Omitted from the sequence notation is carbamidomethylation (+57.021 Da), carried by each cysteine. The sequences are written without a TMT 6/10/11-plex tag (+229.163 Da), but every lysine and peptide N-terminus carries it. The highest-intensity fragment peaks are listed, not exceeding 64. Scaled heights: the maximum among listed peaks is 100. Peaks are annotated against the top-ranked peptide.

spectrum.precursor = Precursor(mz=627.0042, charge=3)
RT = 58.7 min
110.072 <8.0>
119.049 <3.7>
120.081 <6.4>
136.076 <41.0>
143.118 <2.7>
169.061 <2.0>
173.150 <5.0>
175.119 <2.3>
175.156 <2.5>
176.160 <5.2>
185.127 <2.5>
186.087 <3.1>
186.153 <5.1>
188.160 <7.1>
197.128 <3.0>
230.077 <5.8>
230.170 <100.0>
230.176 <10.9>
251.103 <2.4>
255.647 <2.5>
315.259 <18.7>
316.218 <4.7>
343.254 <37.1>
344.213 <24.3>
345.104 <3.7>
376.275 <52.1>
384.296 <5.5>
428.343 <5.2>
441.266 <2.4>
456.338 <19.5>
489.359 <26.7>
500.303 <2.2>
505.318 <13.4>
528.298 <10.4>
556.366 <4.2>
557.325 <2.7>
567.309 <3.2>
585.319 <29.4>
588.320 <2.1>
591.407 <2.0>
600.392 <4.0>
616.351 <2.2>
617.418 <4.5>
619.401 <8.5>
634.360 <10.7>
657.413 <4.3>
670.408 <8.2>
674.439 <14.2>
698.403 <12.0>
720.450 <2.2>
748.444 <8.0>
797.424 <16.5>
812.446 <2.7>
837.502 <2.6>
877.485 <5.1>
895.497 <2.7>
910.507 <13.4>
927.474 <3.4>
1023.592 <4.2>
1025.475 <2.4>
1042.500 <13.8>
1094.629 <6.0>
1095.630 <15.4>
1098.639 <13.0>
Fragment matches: y1 376.28 | y2 489.36 | y3 617.42 | y4 674.44 | y5 837.50 | b1 344.21 | b2 441.27 | b3 528.30 | b4 585.32 | b5 698.40 | b6 812.45 | b7 927.47 | b8 1042.50 | y3-NH3 600.39 | y4-NH3 657.41 | b4-H2O 567.31 | b8-NH3 1025.48 | a1 316.22 | a3 500.30 | a4 557.33 | a5 670.41 | NDD internal 345.10 | Y immonium 136.08 | cleaved tag 230.17
Candidate sequences:
  NPSGINDDYGQLK 99%
Elemental formula: C76[13C]8H133N19[15N]2O27
Theoretical neutral mass: 1877.9889 Da
Backbone bonds with an ion: 12 of 12
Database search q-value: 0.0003
Organism: Homo sapiens
Order taken from the database: none

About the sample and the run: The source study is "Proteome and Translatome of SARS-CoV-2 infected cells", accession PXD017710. The biological source of the sample is Homo sapiens. Recorded for this sample: run type: fraction series; material: cells; fraction: 3. Protein digestion was performed with trypsin. Spectra from Q Exactive HF, fragmentation method HCD.